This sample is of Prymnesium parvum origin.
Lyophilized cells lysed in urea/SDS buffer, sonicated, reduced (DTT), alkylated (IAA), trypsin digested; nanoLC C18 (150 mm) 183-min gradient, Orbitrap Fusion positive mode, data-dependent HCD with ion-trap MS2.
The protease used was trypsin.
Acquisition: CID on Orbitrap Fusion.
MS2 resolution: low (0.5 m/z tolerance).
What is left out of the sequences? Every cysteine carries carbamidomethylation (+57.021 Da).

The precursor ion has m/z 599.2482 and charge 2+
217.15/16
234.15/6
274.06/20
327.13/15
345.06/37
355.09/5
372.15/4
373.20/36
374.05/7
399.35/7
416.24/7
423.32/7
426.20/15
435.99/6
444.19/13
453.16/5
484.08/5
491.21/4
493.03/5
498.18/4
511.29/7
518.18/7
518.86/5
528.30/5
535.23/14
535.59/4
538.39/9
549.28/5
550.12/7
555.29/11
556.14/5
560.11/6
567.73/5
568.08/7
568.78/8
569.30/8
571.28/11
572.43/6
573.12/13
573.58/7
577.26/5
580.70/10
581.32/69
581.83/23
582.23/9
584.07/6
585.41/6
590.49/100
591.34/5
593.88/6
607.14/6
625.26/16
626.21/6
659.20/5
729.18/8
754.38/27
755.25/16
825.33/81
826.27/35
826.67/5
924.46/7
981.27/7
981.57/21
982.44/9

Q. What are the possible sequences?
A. TDGVAESDEM(+15.99)K
Conf.: 0.99

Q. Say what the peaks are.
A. y(3)+ (423.32); y(4)+ (538.39); y(5)+ (625.26); y(6)+ (754.38); y(7)+ (825.33); y(8)+ (924.46); y(9)+ (981.57); b(2)+ (217.15); b(3)+ (274.06); b(4)+ (373.20); b(5)+ (444.19); b(6)+ (573.12); b(4)-H2O+ (355.09); b(5)-H2O+ (426.20); b(6)-H2O+ (555.29); a(4)+ (345.06); a(5)+ (416.24); precursor-H2O++ (590.49); b(4)+ isotope (374.05); b(6)-H2O+ isotope (556.14); y(5)+ isotope (626.21); y(6)+ isotope (755.25); y(7)+ isotope (826.27); y(9)+ isotope (982.44)

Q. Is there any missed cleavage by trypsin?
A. Zero.

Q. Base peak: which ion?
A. m/z 590.49 is identified as precursor-H2O++, representing the whole peptide after loss of water.